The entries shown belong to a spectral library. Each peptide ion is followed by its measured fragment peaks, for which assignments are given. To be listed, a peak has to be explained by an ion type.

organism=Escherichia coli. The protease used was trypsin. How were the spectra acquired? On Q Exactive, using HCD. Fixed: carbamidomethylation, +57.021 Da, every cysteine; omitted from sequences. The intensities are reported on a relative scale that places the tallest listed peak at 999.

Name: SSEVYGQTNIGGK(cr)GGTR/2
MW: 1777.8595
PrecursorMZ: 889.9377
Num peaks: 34
101.071 68 imm. Q
102.055 177 imm. E
136.076 236 imm. Y
157.061 209 b2-H2O+
175.072 177 b2+
175.119 110 y1+
199.072 52 int SE-H2O
201.124 67 int EV-CO
217.082 58 int SE
229.118 94 int EV
235.145 93 int VY-CO
263.140 51 int VY
286.103 758 b3-H2O+
304.114 864 b3+
316.150 80 int SEV
333.188 58 y3+
349.149 90 int YGQ
375.188 180 a4+
385.172 133 b4-H2O+
390.210 310 y4+
403.183 379 b4+
548.235 51 b5-H2O+
566.244 68 b5+
586.329 56 y5+
643.355 200 y6+
700.374 999 y7+
813.456 227 y8+
927.500 393 y9+
1028.550 599 y10+
1156.605 206 y11+
1196.607 119 y12-NH3+
1213.631 886 y12+
1359.652 83 y13-NH3+
1376.694 553 y13+
How sure: 0.99

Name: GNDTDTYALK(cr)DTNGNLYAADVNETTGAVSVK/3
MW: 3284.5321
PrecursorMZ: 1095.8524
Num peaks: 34
129.103 152 y1-H2O+
130.086 224 y1-NH3+
136.076 779 imm. Y
147.113 486 y1+
172.072 192 b2+
217.082 164 int DT
235.108 195 int YA
246.181 202 y2+
287.099 146 b3+
333.213 870 y3+
388.146 198 b4+
421.172 155 int YAAD
432.282 377 y4+
485.159 156 b5-H2O+
503.174 192 b5+
503.317 156 y5+
560.341 378 y6+
604.220 160 b6+
661.390 341 y7+
762.438 537 y8+
820.305 176 b8-H2O+
821.292 168 b8-NH3+
838.321 199 b8+
891.482 298 y9+
933.394 142 b9-H2O+
934.388 164 b9-NH3+
951.409 195 b9+
1005.522 999 y10+
1104.593 385 y11+
1147.527 147 b10+
1219.620 661 y12+
1290.656 669 y13+
1361.691 731 y14+
1524.758 390 y15+
How sure: 0.99

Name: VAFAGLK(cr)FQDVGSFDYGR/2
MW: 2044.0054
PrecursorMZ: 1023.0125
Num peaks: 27
101.071 124 imm. Q
120.081 999 imm. F
136.076 376 imm. Y
143.118 129 a2+
171.113 269 b2+
175.119 177 y1+
219.113 148 int AF
232.140 255 y2+
244.093 160 int QD
276.134 146 int FQ
318.181 301 b3+
344.196 114 int K(cr)F
347.171 98 int AFAG
361.224 118 a4+
367.234 264 int GLK(cr)
389.221 100 b4+
395.204 731 y3+
438.272 103 int AGLK(cr)
510.231 131 y4+
514.305 96 int GLK(cr)F
801.351 428 y7+
900.421 328 y8+
1015.448 239 y9+
1143.506 245 y10+
1290.576 515 y11+
1486.698 245 y12+
1656.805 138 y14+
How sure: 0.99

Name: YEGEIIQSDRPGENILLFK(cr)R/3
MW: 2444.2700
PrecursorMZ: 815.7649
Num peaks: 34
102.055 57 imm. E
120.081 43 imm. F
136.076 999 imm. Y
175.119 167 y1+
187.071 84 int EG
265.118 671 a2+
293.113 453 b2+
300.156 126 int GEI
316.114 98 int EGE
350.135 203 b3+
354.215 47 y2-NH3+
429.199 48 int EGEI
451.182 88 a4+
479.177 229 b4+
501.286 40 y3-NH3+
518.310 72 y3+
564.265 61 a5+
592.260 61 b5+
631.393 81 y4+
705.915 266 y11++
744.478 93 y5+
763.432 63 y12++
806.945 308 y13++
861.969 59 y14-H2O++
862.464 161 y14-NH3++
870.974 544 y14++
927.516 699 y15++
971.614 49 y7+
984.058 425 y16++
1048.582 66 y17++
1068.573 57 y18-NH3++
1077.090 722 y18++
1141.609 131 y19++
1254.718 92 y10+
How sure: 0.99

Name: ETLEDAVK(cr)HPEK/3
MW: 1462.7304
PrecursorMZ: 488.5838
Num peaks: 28
102.056 380 a1+
110.072 614 imm. H
129.102 694 y1-H2O+
130.086 392 y1-NH3+
147.113 536 y1+
159.077 160 int DA-CO
187.071 195 int DA
187.144 334 int TL-CO
203.103 165 a2+
213.087 195 b2-H2O+
215.139 450 int TL
227.102 184 int PE
235.120 216 int HP
243.134 297 int LE
245.076 154 int ED
334.187 522 int K(cr)H
353.698 162 y5++
373.208 999 y3+
403.232 243 y6++
433.254 171 int VK(cr)H
438.751 222 y7++
492.257 286 y4-H2O+
496.264 313 y8++
510.268 464 y4+
551.780 545 y9-H2O++
560.783 159 y9++
706.388 849 y5+
805.452 242 y6+
How sure: 0.99

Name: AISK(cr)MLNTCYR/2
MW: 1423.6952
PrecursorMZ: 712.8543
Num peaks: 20
157.134 745 a2+
175.119 175 y1+
185.128 289 b2+
266.150 220 int SK(cr)-H2O
272.160 40 b3+
284.160 472 int SK(cr)
328.170 52 int K(cr)M
415.200 193 int SK(cr)M
450.272 107 b4-H2O+
468.282 46 b4+
498.213 116 y3+
599.259 183 y4+
696.280 53 y5-NH3+
809.358 49 y6-NH3+
826.387 733 y6+
940.399 98 y7-NH3+
957.428 999 y7+
1153.544 162 y8+
1223.561 51 y9-NH3+
1240.583 506 y9+
How sure: 0.99